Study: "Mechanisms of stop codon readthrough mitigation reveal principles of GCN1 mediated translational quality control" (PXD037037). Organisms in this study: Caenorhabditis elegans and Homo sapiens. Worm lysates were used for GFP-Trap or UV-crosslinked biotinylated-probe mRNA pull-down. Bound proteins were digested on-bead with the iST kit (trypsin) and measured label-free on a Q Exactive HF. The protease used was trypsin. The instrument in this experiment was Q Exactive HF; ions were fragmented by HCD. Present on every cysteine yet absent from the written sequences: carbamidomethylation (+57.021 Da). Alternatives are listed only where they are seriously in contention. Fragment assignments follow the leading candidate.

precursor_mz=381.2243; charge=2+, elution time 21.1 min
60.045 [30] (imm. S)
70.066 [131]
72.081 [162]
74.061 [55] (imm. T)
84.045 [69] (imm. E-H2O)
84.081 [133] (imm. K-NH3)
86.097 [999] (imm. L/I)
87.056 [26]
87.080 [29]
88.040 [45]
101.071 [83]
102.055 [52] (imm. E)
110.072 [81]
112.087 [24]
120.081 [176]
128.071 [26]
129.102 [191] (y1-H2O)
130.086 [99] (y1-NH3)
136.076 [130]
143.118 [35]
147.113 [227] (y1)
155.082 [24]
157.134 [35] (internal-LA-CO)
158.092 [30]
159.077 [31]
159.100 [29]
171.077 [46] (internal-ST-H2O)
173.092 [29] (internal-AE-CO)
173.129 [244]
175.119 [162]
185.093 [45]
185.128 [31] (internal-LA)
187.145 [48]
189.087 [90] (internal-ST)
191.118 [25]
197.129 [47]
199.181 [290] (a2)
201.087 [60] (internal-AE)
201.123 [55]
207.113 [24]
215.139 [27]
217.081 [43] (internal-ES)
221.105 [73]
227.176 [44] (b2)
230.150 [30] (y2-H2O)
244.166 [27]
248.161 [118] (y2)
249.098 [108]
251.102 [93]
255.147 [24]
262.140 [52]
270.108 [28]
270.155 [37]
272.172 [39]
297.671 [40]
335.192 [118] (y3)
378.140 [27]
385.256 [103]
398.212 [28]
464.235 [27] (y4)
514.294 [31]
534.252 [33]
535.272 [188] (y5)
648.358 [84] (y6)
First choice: LLAESTK
Estimated confidence: near certain, 99%
Modified residues: none
Molecular formula: C33H60N8O12
Monoisotopic mass: 760.4331 Da
Error: +1.3 ppm
Intensity explained: 55%
Bonds covered: 6 of 6
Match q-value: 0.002
Protein: Protein HTATIP2 (C33F10.14, Q5DX36)